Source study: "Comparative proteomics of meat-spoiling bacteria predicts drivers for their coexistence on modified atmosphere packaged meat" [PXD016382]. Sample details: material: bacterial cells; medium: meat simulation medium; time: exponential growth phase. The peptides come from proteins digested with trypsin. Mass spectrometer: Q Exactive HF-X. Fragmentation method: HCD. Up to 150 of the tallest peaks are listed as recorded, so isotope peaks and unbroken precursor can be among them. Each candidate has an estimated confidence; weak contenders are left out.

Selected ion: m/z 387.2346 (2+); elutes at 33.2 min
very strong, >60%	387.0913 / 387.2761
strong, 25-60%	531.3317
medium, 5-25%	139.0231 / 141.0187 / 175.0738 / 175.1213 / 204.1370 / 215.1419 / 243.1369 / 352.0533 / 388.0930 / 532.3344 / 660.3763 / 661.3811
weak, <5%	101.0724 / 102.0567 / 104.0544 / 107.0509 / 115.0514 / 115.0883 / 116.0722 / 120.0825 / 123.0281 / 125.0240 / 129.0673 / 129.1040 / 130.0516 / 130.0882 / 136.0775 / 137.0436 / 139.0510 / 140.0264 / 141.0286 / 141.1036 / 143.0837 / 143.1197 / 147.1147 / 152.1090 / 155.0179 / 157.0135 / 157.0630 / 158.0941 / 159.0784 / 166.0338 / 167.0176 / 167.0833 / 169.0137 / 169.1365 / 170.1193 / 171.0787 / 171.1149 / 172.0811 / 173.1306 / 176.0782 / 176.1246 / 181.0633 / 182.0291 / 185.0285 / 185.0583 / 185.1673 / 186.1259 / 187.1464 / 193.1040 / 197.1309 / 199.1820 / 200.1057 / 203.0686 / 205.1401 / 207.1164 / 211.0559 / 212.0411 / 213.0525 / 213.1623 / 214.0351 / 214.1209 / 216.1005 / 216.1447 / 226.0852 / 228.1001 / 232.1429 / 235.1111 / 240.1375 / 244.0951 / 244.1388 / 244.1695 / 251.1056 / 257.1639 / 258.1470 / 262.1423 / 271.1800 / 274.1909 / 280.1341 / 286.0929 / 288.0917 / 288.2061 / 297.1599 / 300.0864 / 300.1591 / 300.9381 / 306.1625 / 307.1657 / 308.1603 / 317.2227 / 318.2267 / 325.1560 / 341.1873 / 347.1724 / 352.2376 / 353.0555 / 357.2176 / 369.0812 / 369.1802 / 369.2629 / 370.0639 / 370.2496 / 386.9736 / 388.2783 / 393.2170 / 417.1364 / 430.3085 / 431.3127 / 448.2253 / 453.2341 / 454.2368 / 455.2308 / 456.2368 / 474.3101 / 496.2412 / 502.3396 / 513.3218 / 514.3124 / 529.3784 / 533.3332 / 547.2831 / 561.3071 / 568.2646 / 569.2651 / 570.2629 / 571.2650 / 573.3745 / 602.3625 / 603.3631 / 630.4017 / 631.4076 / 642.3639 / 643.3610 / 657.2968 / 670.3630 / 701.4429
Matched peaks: 102.0567 Imm-E | 158.0941 y1-17 | 175.1213 y1 | 176.1246 y1 iso1 | 185.1673 LV-28 internal | 213.1623 LV internal | 215.1419 a2 | 216.1447 a2 iso1 | 240.1375 GSL-18 internal | 243.1369 b2 | 244.1388 b2 iso1 | 257.1639 y2-17 | 258.1470 GSL internal | 274.1909 y2 | 300.1591 b3 | 357.2176 GSLV internal | 369.1802 b4-18 | 369.2629 y3-18 | 370.2496 y3-17 | 474.3101 y4 | 513.3218 y5-18 | 531.3317 y5 | 532.3344 y5 iso1 | 533.3332 y5 iso2 | 642.3639 y6-18 | 660.3763 y6 | 661.3811 y6 iso1
Ranked matches: {"LEGSLVR": "strong, 95%"}
Formula: C33H60N10O11
Monoisotopic mass: 772.4443 Da
Cleavages seen: 5 of 6
Species: Leuconostoc gelidum
Measured neutral mass: 772.455 Da
Order not fixed by the main ion series: S4-L5